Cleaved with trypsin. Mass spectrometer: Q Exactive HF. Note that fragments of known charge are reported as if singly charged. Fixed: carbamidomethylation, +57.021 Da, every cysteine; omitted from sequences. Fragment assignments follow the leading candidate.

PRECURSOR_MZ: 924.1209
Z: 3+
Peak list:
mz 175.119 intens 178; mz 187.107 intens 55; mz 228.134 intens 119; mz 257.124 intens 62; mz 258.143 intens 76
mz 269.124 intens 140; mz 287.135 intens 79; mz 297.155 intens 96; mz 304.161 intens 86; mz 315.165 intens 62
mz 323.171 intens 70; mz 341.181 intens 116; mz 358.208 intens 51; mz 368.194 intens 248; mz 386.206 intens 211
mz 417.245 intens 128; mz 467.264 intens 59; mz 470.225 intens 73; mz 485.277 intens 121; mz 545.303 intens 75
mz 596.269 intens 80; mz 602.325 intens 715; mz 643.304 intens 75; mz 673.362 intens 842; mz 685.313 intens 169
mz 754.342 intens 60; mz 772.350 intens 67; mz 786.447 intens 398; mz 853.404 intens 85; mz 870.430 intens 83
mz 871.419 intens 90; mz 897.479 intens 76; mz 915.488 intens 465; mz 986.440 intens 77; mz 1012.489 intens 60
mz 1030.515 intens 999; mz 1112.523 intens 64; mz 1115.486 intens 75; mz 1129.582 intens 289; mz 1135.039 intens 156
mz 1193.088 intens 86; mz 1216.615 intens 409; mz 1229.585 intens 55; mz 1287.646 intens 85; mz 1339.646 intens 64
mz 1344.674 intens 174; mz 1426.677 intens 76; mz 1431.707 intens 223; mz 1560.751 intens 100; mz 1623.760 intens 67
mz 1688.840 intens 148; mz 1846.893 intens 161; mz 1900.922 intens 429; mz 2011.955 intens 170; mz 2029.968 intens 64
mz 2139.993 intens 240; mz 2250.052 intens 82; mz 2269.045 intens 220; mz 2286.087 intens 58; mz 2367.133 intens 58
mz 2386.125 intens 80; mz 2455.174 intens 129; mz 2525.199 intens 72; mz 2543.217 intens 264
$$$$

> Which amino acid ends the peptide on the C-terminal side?
Arginine, R.

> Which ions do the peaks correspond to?
y(1) 175.119, y(2) 304.161, y(3) 417.245, y(4) 545.303, y(5) 602.325, y(6) 673.362, y(7) 786.447, y(8) 915.488, y(9) 1030.515, y(10) 1129.582, y(11) 1216.615, y(12) 1287.646, y(13) 1344.674, y(14) 1431.707, y(15) 1560.751, y(16) 1688.840, y(18) 1900.922, y(19) 2029.968, y(21) 2286.087, y(22)(2+) 1193.088, y(24) 2543.217, b(3) 228.134, b(4) 315.165, b(5) 386.206, b(6) 485.277, b(9) 870.430, b(13) 1339.646, b(14) 1426.677, y(2)-NH3 287.135, y(8)-H2O 897.479, y(19)-H2O 2011.955, y(21)-NH3 2269.045, y(21)-NH3(2+) 1135.039, y(22)-H2O 2367.133, y(24)-H2O 2525.199, b(4)-H2O 297.155, b(5)-H2O 368.194, b(6)-H2O 467.264, b(9)-NH3 853.404, b(17)-H2O 1623.760, a(5) 358.208, internal-VS 187.107, internal-QQ 257.124, internal-KE 258.143, internal-PDK 341.181, internal-EPDK 470.225

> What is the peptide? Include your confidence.
- GAVSAVQQEPDKESGASVDEIAGQLER (prob. 99%)

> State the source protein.
Methionine aminopeptidase 2 (Metap2, G3HBJ9), residues 47 to 73.